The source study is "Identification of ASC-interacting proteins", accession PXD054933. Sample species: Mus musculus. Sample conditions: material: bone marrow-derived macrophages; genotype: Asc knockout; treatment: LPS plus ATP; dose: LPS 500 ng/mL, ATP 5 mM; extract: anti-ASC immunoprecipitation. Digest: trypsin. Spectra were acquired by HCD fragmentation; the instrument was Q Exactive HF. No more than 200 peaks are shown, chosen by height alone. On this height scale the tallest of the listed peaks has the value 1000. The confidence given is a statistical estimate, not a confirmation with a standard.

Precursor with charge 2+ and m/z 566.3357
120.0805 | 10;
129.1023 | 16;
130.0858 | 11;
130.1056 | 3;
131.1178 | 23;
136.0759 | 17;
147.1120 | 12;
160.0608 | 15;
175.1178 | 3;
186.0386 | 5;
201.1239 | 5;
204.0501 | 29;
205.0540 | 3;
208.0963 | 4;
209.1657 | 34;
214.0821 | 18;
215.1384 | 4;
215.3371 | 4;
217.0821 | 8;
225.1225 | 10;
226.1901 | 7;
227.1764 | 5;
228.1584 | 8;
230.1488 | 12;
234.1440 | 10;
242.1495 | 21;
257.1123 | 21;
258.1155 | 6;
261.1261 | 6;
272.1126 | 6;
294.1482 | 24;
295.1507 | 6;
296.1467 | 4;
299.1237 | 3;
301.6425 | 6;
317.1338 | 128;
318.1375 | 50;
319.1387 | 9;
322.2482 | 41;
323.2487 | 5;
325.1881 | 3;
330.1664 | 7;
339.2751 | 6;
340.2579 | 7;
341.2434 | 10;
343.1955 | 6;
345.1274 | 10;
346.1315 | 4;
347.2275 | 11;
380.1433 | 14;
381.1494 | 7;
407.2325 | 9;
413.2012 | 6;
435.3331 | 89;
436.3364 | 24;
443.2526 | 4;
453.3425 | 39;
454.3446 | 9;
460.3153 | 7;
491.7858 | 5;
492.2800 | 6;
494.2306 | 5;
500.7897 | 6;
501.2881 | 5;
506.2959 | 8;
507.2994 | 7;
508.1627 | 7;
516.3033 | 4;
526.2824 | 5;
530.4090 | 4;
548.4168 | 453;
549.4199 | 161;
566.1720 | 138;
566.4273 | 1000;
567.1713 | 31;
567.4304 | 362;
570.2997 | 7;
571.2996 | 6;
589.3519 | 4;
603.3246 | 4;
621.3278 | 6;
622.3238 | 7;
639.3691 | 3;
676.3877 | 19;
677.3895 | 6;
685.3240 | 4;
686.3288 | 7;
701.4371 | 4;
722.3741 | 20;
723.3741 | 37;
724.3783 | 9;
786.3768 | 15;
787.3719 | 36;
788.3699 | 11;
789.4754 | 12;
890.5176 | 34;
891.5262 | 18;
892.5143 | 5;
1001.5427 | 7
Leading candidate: LQTLSEILSK, probability 0.90
Molecular formula: C50H90N12O17 | Calculated mass: 1130.6547 Da | Mass error: +1.9 ppm | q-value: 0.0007 | From protein: Inhibitor of nuclear factor kappa-B kinase subunit epsilon (Ikbke, Q9R0T8) | Residues: 501-510 | Protein's organism: Mus musculus | Observed mass: 1130.657 Da | Order not fixed by the main ion series: L1-Q2
What each peak is: 129.1023 y1-H2O; 130.0858 y1-NH3; 130.1056 y1-H2O isotope; 147.1120 y1; 225.1225 b2-NH3; 234.1440 y2; 242.1495 b2; 325.1881 b3-H2O; 343.1955 b3; 347.2275 y3; 460.3153 y4; 500.7897 y9-H2O^2; 501.2881 y9-H2O^2 isotope; 526.2824 b5-NH3; 589.3519 y5; 676.3877 y6; 677.3895 y6 isotope; 789.4754 y7; 890.5176 y8; 891.5262 y8 isotope; 1001.5427 y9-NH3